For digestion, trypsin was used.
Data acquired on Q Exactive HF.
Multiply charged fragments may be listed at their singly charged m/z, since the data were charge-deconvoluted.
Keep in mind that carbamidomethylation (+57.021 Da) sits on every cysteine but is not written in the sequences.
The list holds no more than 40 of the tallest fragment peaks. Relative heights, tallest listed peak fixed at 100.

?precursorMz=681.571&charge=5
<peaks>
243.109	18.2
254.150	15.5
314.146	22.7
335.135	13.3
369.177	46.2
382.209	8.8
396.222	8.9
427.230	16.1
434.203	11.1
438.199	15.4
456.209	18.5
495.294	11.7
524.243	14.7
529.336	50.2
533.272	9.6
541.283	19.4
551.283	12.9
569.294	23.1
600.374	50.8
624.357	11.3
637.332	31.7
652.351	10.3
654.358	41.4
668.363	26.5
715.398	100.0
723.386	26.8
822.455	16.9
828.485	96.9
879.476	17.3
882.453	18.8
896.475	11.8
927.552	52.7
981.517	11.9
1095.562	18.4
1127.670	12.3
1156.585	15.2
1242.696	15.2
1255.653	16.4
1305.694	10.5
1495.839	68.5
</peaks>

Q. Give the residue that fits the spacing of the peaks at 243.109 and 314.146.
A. A gap of 71.037 fits alanine (A), residue mass 71.037.

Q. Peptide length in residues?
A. A total of 35 residues.

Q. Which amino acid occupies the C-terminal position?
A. Lysine, i.e. K.

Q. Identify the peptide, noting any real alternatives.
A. GGQAINLPMVGGPIAVGYNVPGVDSLVLDAPTLAK
How sure: 0.99
Competing matches: none close

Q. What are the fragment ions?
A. {"b(3)": 243.109, "int VPG": 254.150, "b(4)": 314.146, "int GYN": 335.135, "int PGVD": 369.177, "b(5)": 427.230, "int VGYN": 434.203, "int PGVDS": 456.209, "b(6)-NH3": 524.243, "y(5)": 529.336, "int PGVDSL": 569.294, "y(6)": 600.374, "b(7)-NH3": 637.332, "b(7)": 654.358, "y(7)": 715.398, "y(8)": 828.485, "b(9)": 882.453, "y(9)": 927.552, "b(10)": 981.517, "b(12)": 1095.562, "y(11)": 1127.670, "y(12)": 1242.696, "b(14)": 1305.694, "y(15)": 1495.839}

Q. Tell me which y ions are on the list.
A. y5, y6, y7, y8, y9, y11, y12 and y15.

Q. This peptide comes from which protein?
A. Phosphate-binding protein (pstS1, A0ABY3Z5U7), residues 127 to 161.

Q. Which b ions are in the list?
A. b3, b4, b5, b7, b9, b10, b12 and b14.

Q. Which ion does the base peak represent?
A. At m/z 715.398 the ion is y(7), which denotes the last 7 residues (DAPTLAK), charge 1+.